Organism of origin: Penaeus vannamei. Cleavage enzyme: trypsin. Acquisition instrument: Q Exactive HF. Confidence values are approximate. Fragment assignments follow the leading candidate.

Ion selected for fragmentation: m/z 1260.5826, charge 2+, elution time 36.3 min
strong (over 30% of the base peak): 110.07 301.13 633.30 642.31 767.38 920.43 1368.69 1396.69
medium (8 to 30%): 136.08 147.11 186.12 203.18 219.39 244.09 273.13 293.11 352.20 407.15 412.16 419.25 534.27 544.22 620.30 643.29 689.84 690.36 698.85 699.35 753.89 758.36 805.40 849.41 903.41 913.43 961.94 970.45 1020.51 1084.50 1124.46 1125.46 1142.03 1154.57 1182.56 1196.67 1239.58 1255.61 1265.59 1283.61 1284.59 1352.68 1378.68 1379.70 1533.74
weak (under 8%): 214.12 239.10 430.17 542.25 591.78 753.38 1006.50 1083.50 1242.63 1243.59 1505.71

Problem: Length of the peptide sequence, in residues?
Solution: The peptide has 18 residues.

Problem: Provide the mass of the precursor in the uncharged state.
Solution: Result 2519.151 Da; calc: (m/z − 1.00728) × 2.

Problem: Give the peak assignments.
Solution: y2 +GY = 239.10, y9 = 1124.46, b1 +[iTRAQ8plex]-N = 419.25, b2 +D = 534.27, b4 +RD = 805.40, b5 +D = 920.43, b6 +Y = 1083.50, b7 +V = 1182.56, b8 +T = 1283.61, b9 +I = 1396.69, b9^2+ = 698.85, b10 +H = 1533.74, b10^2+ = 767.38, b12^2+ +YE = 913.43, b13^2+ +N = 970.45, b5-NH3 = 903.41, b8-H2O = 1265.59, b9-H2O = 1378.68, b9-H2O^2+ = 689.84, b10-H2O^2+ = 758.36, b13-NH3^2+ = 961.94, a7 = 1154.57, a8 = 1255.61, a9 = 1368.69, NV-CO internal = 186.12, NV internal = 214.12, EN internal = 244.09, HY-CO internal = 273.13, YE internal = 293.11, HY internal = 301.13, TIH internal = 352.20, YEN internal = 407.15, HYE-H2O internal = 412.16, HYE internal = 430.17, imm(H) = 110.07, imm(Y) = 136.08, b9^2+ M+1 = 699.35, b6 M+1 = 1084.50, y9 M+1 = 1125.46

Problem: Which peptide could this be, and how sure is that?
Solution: {"[iTRAQ8plex]-NDRDDYVTIHYENVQDGY": "firm"}

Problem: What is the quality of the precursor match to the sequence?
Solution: Theoretical m/z 1260.5827; mass error 0.0 ppm.

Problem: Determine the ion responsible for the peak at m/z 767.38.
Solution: The signal at m/z 767.38 is annotated b10^2+: the first 10 residues (NDRDDYVTIH), charge 2+.

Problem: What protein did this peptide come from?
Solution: Metalloendopeptidase (C7M84_020532, A0A3R7QAF3), residues 166 to 183.

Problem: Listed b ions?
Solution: b1, b2, b4, b5, b6, b7, b8, b9, b10, b12 and b13.